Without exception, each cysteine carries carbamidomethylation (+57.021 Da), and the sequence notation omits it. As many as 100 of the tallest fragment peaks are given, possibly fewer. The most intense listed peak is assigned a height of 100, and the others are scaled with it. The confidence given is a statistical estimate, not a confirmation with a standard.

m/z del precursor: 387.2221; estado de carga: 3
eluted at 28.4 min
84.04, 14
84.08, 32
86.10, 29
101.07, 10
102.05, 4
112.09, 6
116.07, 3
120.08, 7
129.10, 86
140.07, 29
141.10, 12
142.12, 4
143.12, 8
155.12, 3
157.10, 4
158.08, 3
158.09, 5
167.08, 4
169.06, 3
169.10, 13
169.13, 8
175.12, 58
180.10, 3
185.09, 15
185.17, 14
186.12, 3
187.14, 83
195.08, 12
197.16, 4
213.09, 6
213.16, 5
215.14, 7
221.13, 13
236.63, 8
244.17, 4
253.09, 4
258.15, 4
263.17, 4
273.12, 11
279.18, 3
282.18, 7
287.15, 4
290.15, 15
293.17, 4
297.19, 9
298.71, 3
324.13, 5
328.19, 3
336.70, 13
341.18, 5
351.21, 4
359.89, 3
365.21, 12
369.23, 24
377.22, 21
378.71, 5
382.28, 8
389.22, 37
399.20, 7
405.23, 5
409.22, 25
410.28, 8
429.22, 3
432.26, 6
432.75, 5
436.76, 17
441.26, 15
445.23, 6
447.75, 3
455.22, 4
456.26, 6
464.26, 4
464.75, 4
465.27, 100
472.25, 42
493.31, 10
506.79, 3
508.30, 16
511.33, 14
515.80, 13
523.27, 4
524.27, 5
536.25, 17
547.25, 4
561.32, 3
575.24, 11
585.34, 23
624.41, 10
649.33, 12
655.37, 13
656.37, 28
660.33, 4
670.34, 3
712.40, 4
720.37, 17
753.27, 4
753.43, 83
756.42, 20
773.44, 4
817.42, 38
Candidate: TLKPALM(ox)VDR (prob. 0.99)
Chemical formula: C50H90N14O15S; Error: +1.2 ppm; Protein match: Sin3-associated polypeptide SAP18 (SAP18, S8F3I3); Position in protein: 481-490; Organism: Toxoplasma gondii
Fragment assignments:
* 84.08 = imm. K-NH3
* 86.10 = imm. L/I
* 112.09 = imm. R-NH3
* 158.09 = y1-NH3
* 175.12 = y1
* 187.14 = a2
* 215.14 = b2
* 273.12 = y2-NH3
* 282.18 = internal-PAL
* 290.15 = y2
* 297.19 = internal-KPA
* 377.22 = b7-H2O++
* 389.22 = y3
* 409.22 = y7++
* 410.28 = internal-LKPA
* 429.22 = internal-PALM(ox)
* 464.26 = y8-H2O++
* 464.75 = y8-NH3++
* 472.25 = y4-CH4SO
* 493.31 = b5-H2O
* 511.33 = b5
* 536.25 = y4
* 585.34 = y5-CH4SO
* 624.41 = b6
* 649.33 = y5
* 656.37 = y6-CH4SO
* 720.37 = y6
* 753.43 = y7-CH4SO
* 817.42 = y7

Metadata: Material from Toxoplasma gondii ME49 was analysed. Experimental condition: strain: ME49; extract: in-gel tryptic digest. The proteins underwent trypsin digestion. MS/MS acquired on Orbitrap Eclipse.